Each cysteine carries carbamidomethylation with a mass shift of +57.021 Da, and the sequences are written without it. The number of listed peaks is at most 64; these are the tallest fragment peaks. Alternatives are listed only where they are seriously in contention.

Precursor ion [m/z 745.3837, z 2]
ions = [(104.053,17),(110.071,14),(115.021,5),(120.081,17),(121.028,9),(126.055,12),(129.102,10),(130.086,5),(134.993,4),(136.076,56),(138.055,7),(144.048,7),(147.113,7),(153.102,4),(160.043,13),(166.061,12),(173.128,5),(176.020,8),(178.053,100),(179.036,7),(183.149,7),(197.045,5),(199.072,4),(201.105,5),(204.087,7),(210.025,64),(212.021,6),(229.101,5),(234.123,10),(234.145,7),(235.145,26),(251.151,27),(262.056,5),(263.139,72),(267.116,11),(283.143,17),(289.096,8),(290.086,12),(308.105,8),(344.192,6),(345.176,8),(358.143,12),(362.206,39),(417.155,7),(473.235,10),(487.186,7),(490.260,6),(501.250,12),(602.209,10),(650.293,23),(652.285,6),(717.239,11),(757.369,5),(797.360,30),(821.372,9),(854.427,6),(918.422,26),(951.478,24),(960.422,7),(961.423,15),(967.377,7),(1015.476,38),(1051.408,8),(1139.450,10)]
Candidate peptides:
1) VYVLPPPAEEM[Oxidation]TK, probability 80%
2) VYVLPPP[Oxidation]AEEMTK, probability 20%
Observed mass: 1488.753 Da
Assigned peaks for the leading candidate: 263.139 -> b2+, 136.076 -> immonium Y, 362.206 -> b3+, 1015.476 -> y9+, 235.145 -> a2+, 918.422 -> y8+, 951.478 -> y9-CH4SO+, 104.053 -> immonium M, 129.102 -> y1-H2O+, 821.372 -> y7+, 147.113 -> y1+, 854.427 -> y8-CH4SO+, 130.086 -> y1-NH3+, 757.369 -> y7-CH4SO+

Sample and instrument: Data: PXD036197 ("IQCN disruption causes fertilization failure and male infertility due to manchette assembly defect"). The specimen is from Mus musculus. The study examines how loss of the IQ-motif protein IQCN causes sperm head defects and fertilization failure. Calmodulin was immunoprecipitated from testes of wild-type and Iqcn knockout mice (two per group) and co-precipitated proteins were quantified label-free by LC-MS to find calmodulin-binding proteins altered by IQCN loss. Sample details: strain: C57BL/6J; material: testis; time: 8 weeks of age; extract: calmodulin immunoprecipitation eluate. Protein cleavage by trypsin. The experiment used Q Exactive HF as its mass spectrometer. Fragment m/z values are singly charged equivalents where a charge could be assigned, and as recorded otherwise.